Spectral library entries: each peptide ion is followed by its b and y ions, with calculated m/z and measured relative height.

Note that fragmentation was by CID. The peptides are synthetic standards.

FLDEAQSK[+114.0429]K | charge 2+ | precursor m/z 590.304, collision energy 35
[919.448,100%] [y7+]
[675.378,41%] [y5+]
[476.283,38%] [y3+]
[604.341,27%] [y4+]
[804.421,27%] [y6+]
[460.228,25%] [y7++]
[261.160,20%] [b2+]
[376.187,18%] [b3+]
[517.251,16%] [b8++]
[1033.495,14%] [b8+]
[389.251,13%] [y2+]
[505.229,11%] [b4+]
[576.266,9%] [b5+]
[704.325,9%] [b6+]
[1032.532,4%] [y8+]
[791.357,3%] [b7+]
[402.714,2%] [y6++]

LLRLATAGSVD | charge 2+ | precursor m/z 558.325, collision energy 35
[491.806,100%] [b10++]
[883.536,68%] [b9+]
[549.251,49%] [y6+]
[739.482,43%] [b7+]
[567.398,36%] [b5+]
[668.445,28%] [b6+]
[442.272,26%] [b9++]
[448.204,19%] [y5+]
[796.504,19%] [b8+]
[233.113,17%] [y2+]
[383.277,17%] [b3+]
[445.241,17%] [y9++]
[377.167,15%] [y4+]
[733.373,13%] [y8+]
[889.474,13%] [y9+]
[496.361,9%] [b4+]
[227.175,4%] [b2+]
[320.145,4%] [y3+]
[398.756,4%] [b8++]
[501.783,4%] [y10++]
[620.289,4%] [y7+]
[982.604,4%] [b10+]

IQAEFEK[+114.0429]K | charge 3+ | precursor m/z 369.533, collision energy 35
[497.254,100%] [y7++]
[433.224,62%] [y6++]
[242.150,18%] [b2+]
[389.251,17%] [y2+]
[665.362,14%] [y4+]
[442.230,10%] [b4+]
[333.184,9%] [y4++]
[518.293,7%] [y3+]
[589.298,4%] [b5+]
[313.187,3%] [b3+]
[147.113,2%] [y1+]
[195.129,2%] [y2++]
[718.341,2%] [b6+]

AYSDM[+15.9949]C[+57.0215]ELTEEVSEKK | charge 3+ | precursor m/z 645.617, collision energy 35
[850.871,100%] [y14++]
[807.355,8%] [y13++]
[749.842,5%] [y12++]
[235.108,4%] [b2+]
[531.787,2%] [y9++]
[676.324,2%] [y11++]
[932.403,2%] [y15++]
[475.245,1%] [y8++]

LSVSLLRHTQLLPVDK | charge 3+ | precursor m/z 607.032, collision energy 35
[760.451,100%] [y13++]
[809.986,74%] [y14++]
[853.502,54%] [y15++]
[836.991,45%] [b15++]
[660.393,41%] [y11++]
[681.417,32%] [b12++]
[716.935,27%] [y12++]
[458.261,24%] [y4+]
[525.801,22%] [y9++]
[624.875,22%] [b11++]
[568.333,21%] [b10++]
[571.345,18%] [y5+]
[504.303,14%] [b9++]
[684.429,13%] [y6+]
[812.488,12%] [y7+]
[779.477,10%] [b14++]
[453.780,9%] [b8++]
[500.308,9%] [b5+]
[769.493,9%] [b7+]
[906.552,9%] [b8+]
[201.123,8%] [b2+]
[262.140,8%] [y2+]
[457.271,6%] [y8++]
[913.535,5%] [y8+]
[300.192,4%] [b3+]
[385.250,4%] [b7++]
[387.224,4%] [b4+]
[361.208,3%] [y3+]
[613.392,3%] [b6+]
[1248.742,3%] [b11+]
[342.718,1%] [y6++]
[406.747,1%] [y7++]
[1050.594,1%] [y9+]
[1361.826,1%] [b12+]

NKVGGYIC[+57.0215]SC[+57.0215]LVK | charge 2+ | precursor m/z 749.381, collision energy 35
[1156.549,100%] [y10+]
[1255.617,56%] [y11+]
[732.404,31%] [b7+]
[342.214,28%] [b3+]
[692.360,17%] [y12++]
[879.443,15%] [y7+]
[1099.527,14%] [y9+]
[766.359,13%] [y6+]
[619.320,11%] [b6+]
[1351.650,11%] [b12+]
[243.145,10%] [b2+]
[1042.506,9%] [y8+]
[606.328,8%] [y5+]
[628.312,6%] [y11++]
[892.435,5%] [b8+]
[399.235,4%] [b4+]
[440.225,4%] [y7++]
[519.296,4%] [y4+]
[676.328,4%] [b12++]
[1252.581,4%] [b11+]
[456.257,3%] [b5+]
[521.757,3%] [y8++]
[1139.497,3%] [b10+]
[246.181,2%] [y2+]
[310.164,2%] [b6++]
[359.265,2%] [y3+]
[490.237,2%] [b9++]
[578.778,2%] [y10++]
[626.794,2%] [b11++]
[550.267,1%] [y9++]
[979.467,1%] [b9+]

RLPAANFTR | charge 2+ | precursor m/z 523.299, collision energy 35
[776.405,100%] [y7+]
[889.489,55%] [y8+]
[871.478,39%] [b8+]
[175.119,32%] [y1+]
[623.362,31%] [b6+]
[388.706,26%] [y7++]
[770.431,26%] [b7+]
[509.319,23%] [b5+]
[270.192,14%] [b2+]
[438.282,12%] [b4+]
[608.315,8%] [y5+]
[679.352,6%] [y6+]
[436.243,5%] [b8++]
[385.719,4%] [b7++]
[423.235,4%] [y3+]
[445.248,3%] [y8++]
[537.278,3%] [y4+]
[276.167,2%] [y2+]
[312.185,2%] [b6++]
[367.245,2%] [b3+]
[255.163,1%] [b5++]
[340.180,1%] [y6++]

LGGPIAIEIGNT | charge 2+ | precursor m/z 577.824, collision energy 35
[622.392,100%] [b7+]
[533.257,87%] [y5+]
[509.308,37%] [b6+]
[646.341,30%] [y6+]
[751.435,20%] [b8+]
[717.378,17%] [y7+]
[438.271,15%] [b5+]
[404.214,13%] [y4+]
[864.519,13%] [b9+]
[1035.583,4%] [b11+]
[291.130,2%] [y3+]
[921.540,2%] [b10+]

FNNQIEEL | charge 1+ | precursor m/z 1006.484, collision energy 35
[875.389,100%] [b7+]
[617.304,71%] [b5+]
[746.347,45%] [b6+]
[504.220,31%] [b4+]
[745.373,21%] [y6+]
[631.330,7%] [y5+]
[503.271,4%] [y4+]
[859.416,4%] [y7+]
[376.162,3%] [b3+]
[390.187,1%] [y3+]

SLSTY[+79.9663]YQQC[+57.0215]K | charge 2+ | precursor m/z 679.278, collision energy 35
[579.220,100%] [y8++]
[726.324,26%] [y5+]
[1157.433,21%] [y8+]
[969.354,14%] [y6+]
[1070.401,11%] [y7+]
[535.704,9%] [y7++]
[632.233,7%] [b5+]
[307.143,5%] [y2+]
[201.123,4%] [b2+]
[435.202,4%] [y3+]
[563.261,4%] [y4+]
[923.355,4%] [b7+]
[1051.413,4%] [b8+]
[1211.444,3%] [b9+]
[288.155,2%] [b3+]
[485.180,2%] [y6++]
[635.762,2%] [y9++]
[795.296,2%] [b6+]

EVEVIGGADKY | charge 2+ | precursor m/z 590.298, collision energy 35
[610.283,100%] [y6+]
[723.367,49%] [y7+]
[998.515,38%] [b10+]
[553.262,26%] [y5+]
[570.313,24%] [b5+]
[499.761,20%] [b10++]
[182.081,17%] [y1+]
[411.721,16%] [y8++]
[951.478,16%] [y9+]
[822.436,14%] [y8+]
[457.229,13%] [b4+]
[425.203,12%] [y3+]
[870.420,11%] [b9+]
[684.356,10%] [b7+]
[310.176,8%] [y2+]
[496.240,8%] [y4+]
[229.118,7%] [b2+]
[358.161,7%] [b3+]
[627.335,7%] [b6+]
[476.243,6%] [y9++]
[755.393,6%] [b8+]
[525.777,3%] [y10++]
[277.134,1%] [y5++]

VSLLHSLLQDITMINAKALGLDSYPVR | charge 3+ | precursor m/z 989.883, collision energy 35
[1209.657,100%] [y22++]
[1278.186,94%] [y23++]
[906.468,64%] [y8+]
[621.336,52%] [y5+]
[1109.599,51%] [y20++]
[1174.156,48%] [b22++]
[1090.589,47%] [y10+]
[931.514,36%] [y17++]
[1019.552,34%] [y9+]
[1219.704,34%] [b11+]
[875.482,32%] [b16++]
[1218.684,27%] [y11+]
[1166.141,24%] [y21++]
[1403.764,22%] [y13+]
[1031.590,21%] [b19++]
[863.535,20%] [b8+]
[550.335,19%] [b5+]
[874.972,18%] [y16++]
[736.362,17%] [y6+]
[750.451,16%] [b7+]
[1053.057,16%] [y19++]
[1106.620,16%] [b10+]
[1289.721,16%] [y12+]
[849.446,15%] [y7+]
[782.942,14%] [b14++]
[1320.752,14%] [b12+]
[702.386,13%] [y13++]
[975.048,13%] [b18++]
[1564.877,13%] [b14+]
[637.367,11%] [b6+]
[758.928,10%] [y14++]
[824.448,10%] [y15++]
[1334.728,10%] [y24++]
[1217.672,9%] [b23++]
[1347.730,9%] [b25++]
[371.240,8%] [y3+]
[534.303,8%] [y4+]
[1116.643,8%] [b21++]
[1299.204,8%] [b24++]
[1516.848,8%] [y14+]
[610.356,7%] [b11++]
[660.880,7%] [b12++]
[726.400,7%] [b13++]
[1434.786,7%] [y26++]
[1451.793,7%] [b13+]
[1749.957,7%] [b16+]
[609.846,6%] [y11++]
[645.364,6%] [y12++]
[939.529,6%] [b17++]
[1647.889,6%] [y15+]
[1060.101,5%] [b20++]
[1678.920,5%] [b15+]
[839.963,4%] [b15++]
[1397.265,4%] [b26++]
[375.729,3%] [b7++]
[413.276,3%] [b4+]
[496.300,3%] [b9++]
[1748.936,3%] [y16+]
[368.685,2%] [y6++]
[425.227,2%] [y7++]
[432.271,2%] [b8++]
[1391.270,2%] [y25++]
[311.171,1%] [y5++]
[545.798,1%] [y10++]
[1878.052,1%] [b17+]